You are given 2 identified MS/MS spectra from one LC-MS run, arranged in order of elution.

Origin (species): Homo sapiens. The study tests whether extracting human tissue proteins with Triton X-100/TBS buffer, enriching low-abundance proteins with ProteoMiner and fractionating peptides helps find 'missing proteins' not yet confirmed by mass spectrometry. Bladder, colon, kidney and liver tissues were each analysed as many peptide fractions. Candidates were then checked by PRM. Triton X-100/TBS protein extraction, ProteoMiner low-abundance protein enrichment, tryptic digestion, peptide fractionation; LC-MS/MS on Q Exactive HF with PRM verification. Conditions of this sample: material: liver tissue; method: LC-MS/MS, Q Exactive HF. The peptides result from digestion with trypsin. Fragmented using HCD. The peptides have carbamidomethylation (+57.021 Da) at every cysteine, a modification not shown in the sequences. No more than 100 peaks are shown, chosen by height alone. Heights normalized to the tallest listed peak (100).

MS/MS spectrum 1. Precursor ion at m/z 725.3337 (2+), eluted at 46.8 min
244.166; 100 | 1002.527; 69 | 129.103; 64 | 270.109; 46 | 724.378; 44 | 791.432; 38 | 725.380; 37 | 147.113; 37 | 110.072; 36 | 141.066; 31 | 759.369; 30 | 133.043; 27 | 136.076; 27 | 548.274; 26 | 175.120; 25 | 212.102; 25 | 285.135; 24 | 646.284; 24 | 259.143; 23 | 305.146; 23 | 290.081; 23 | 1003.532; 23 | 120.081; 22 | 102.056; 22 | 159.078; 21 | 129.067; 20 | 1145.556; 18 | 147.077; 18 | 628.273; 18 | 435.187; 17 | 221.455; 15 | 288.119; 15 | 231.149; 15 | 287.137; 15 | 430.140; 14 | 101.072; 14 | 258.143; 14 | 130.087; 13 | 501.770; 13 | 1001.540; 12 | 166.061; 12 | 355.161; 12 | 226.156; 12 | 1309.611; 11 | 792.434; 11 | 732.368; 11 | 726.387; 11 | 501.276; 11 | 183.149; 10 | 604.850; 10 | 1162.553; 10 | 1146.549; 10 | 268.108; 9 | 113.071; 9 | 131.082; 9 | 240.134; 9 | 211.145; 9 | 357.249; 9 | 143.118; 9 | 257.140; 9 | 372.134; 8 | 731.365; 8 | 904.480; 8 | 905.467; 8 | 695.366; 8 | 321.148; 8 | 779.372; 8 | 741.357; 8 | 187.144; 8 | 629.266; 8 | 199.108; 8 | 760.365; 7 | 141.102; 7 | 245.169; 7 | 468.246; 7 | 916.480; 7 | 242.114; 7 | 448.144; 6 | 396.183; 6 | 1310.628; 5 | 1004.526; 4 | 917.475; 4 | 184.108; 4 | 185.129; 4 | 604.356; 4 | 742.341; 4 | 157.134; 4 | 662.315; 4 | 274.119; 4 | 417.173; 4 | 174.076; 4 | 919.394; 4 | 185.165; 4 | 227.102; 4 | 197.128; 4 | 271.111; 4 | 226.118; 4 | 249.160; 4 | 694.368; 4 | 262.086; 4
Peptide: GTQ(+0.98)CPNPSSYIPK
Confidence: good, 90%
Mass error: -5.3 ppm
Matched intensity: 45%
Organism: Homo sapiens
Annotation:
y1-H2O+	129.103
y1-NH3+	130.087
a2+	131.082
immonium C(cam)	133.043
immonium Y	136.076
b2-H2O+	141.066
y1+	147.113
b2+	159.078
y2-H2O+	226.156
y2+	244.166
y2+ isotope	245.169
b3-H2O+	270.109
b3-H2O+ isotope	271.111
b3+	288.119
y3+	357.249
CPN internal	372.134
b4-H2O+	430.140
PSSY internal	435.187
b4+	448.144
y9++	501.770
PSSYI internal	548.274
PNPSSY internal	646.284
y6+	694.368
y7+	791.432
y7+ isotope	792.434
y8+	905.467
y9+	1002.527
y9+ isotope	1003.532
y10+	1162.553

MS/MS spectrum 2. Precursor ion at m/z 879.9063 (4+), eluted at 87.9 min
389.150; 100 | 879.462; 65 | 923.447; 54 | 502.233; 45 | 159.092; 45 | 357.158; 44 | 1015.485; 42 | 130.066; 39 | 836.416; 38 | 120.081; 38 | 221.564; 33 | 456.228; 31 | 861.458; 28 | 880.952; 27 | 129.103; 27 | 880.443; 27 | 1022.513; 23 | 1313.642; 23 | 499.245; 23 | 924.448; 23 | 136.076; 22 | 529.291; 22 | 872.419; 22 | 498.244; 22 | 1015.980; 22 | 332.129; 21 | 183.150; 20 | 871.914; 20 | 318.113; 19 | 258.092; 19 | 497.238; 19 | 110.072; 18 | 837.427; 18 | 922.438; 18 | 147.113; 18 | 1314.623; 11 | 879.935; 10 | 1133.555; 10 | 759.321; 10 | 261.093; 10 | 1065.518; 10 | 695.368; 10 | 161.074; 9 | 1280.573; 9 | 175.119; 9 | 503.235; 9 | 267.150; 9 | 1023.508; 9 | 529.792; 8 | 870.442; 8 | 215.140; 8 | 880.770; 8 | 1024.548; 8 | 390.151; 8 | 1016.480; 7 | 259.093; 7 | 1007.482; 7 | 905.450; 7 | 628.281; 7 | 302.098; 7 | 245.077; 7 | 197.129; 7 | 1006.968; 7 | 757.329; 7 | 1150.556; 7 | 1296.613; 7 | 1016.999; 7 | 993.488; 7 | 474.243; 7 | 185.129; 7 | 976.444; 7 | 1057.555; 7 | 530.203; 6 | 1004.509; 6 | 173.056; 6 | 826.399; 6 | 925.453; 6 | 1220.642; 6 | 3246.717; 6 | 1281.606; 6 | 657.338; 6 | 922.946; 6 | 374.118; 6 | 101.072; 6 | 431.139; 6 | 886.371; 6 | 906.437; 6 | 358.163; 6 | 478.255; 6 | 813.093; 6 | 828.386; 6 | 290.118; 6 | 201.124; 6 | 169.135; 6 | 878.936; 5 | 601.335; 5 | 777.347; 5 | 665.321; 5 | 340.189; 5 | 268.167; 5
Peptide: (+42.01)-M(+15.99)EAIPCVVGDEEVWTSDVQYQVSPFNHGHK
Confidence: good, 90%
Mass error: +5.7 ppm
Matched intensity: 43%
Organism: Homo sapiens
Annotation:
immonium Q	101.072
immonium H	110.072
immonium F	120.081
y1-H2O+	129.103
immonium Y	136.076
y1+	147.113
immonium W	159.092
y2-NH3+	267.150
GDE internal	302.098
PCV internal	357.158
EEV internal	358.163
DEE internal	374.118
GDEE internal	431.139
PCVV internal	456.228
y4+	478.255
y14++	828.386
y7+	836.416
y15++	871.914
y15++ isotope	872.419
y8-H2O+	905.450
y8-NH3+	906.437
y16++	922.438
y16++ isotope	922.946
y8+	923.447
y8+ isotope	924.448
y8+ 2nd isotope	925.453
y9-H2O+	1004.509
y17-NH3++	1006.968
y17++	1015.485
y17++ isotope	1015.980
y17++ 2nd isotope	1016.480
y9+	1022.513
y9+ isotope	1023.508
y10-NH3+	1133.555
y10+	1150.556
y11-NH3+	1296.613
y11+	1313.642